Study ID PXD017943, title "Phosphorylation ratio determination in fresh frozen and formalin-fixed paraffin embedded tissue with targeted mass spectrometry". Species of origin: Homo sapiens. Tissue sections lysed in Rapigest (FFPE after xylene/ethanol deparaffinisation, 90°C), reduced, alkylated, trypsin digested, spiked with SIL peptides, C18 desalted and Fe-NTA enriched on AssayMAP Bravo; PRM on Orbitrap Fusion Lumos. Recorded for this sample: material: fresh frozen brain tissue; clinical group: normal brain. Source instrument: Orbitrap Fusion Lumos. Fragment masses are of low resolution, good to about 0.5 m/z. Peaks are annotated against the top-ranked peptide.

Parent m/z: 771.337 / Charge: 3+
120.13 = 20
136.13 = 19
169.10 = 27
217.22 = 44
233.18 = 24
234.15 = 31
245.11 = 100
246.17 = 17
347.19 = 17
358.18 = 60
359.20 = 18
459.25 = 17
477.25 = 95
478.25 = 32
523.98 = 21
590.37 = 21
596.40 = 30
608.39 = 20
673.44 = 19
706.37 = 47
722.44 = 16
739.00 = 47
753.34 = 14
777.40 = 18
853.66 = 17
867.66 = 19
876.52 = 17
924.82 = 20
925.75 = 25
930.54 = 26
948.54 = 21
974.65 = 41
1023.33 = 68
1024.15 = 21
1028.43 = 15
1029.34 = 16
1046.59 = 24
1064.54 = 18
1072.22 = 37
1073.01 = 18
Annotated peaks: 234.15: y2 +SK | 347.19: y3 +L | 1028.43: y9 | 596.40: y10^2 +Y | 1023.33: y17^2 | 358.18: y7-98^2 | 930.54: y9-98 | 867.66: y15-98^2 | 169.10: b2-98 | 777.40: b7-98 | 739.00: precursor-98^3 | 120.13: Imm-F | 136.13: Imm-Y
Candidate sequences: {"VS[+79.9663]VDS[+79.9663]NLFVYSKS[+79.9663]DALLSK": 0.65, "VS[+79.9663]VDS[+79.9663]NLFVYS[+79.9663]KSDALLSK": 0.25}
The peaks do not settle the modification site.
Taxon: Homo sapiens